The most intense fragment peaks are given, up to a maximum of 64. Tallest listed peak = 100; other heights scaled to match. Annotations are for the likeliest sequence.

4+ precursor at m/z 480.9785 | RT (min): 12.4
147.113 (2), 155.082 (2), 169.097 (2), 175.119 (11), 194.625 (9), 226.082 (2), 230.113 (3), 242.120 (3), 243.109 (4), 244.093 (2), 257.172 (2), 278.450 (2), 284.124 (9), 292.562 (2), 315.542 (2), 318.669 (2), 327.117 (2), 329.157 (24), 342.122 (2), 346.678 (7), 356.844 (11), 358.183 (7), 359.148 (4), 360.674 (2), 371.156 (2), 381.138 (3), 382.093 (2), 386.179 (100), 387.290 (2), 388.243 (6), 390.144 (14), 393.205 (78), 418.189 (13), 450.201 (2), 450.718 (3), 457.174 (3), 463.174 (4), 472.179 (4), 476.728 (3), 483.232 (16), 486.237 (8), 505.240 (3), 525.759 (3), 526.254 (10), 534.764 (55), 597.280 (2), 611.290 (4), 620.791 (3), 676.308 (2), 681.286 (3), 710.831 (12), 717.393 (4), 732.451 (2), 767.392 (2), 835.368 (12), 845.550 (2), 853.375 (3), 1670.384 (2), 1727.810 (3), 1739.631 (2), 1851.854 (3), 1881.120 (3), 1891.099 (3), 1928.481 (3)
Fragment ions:
- 175.119: y1 +R
- 388.243: y3 +GR
- 194.625: y3(2+)
- 393.205: y7(2+)
- 450.718: y8(2+) +D
- 486.237: y9(2+) +A
- 534.764: y10(2+) +P
- 356.844: y10(3+)
- 620.791: y12(2+) +GD
- 329.157: b3 +RGD
- 386.179: b4 +G
- 483.232: b5 +P
- 242.120: b5(2+)
- 853.375: b9
- 767.392: y7-H2O
- 525.759: y10-H2O(2+)
- 526.254: y10-NH3(2+)
- 710.831: y14-H2O(2+)
- 360.674: b8-H2O(2+)
- 835.368: b9-H2O
- 418.189: b9-H2O(2+)
- 358.183: a4
- 155.082: int(GP)
- 169.097: int(PA)
- 244.093: int(QD)
- 284.124: int(DPA)
- 371.156: int(PTGD)
Matches:
1) RGDGPPTGDPADGPQDGRR - 99%
PTMs: none
Chemical formula: C76H121N29O30
Precursor mass error: +0.8 ppm
Explained intensity: 78%
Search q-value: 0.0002
Protein match: Uncharacterized protein (THSYN_03460, A0A2K8U3F3)
Residues: 167-185
Precursor neutral mass: 1919.885 Da
Residues the ladder does not order: R1-D3, P6-T7, G8-D9, G13-D16, G17-R18

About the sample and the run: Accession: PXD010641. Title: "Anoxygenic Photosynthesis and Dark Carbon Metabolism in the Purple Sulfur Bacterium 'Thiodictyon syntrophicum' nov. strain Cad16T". Species of origin: Candidatus Thiodictyon syntrophicum str. Cad16. The sample: strain: Cad16T; genome: GCA_002813775.1; material: cells from in situ dialysis bag culture; medium: autotrophic Pfennig's medium II; setting: Lake Cadagno chemocline, in situ. The digest was prepared with trypsin. Acquisition: HCD on Q Exactive.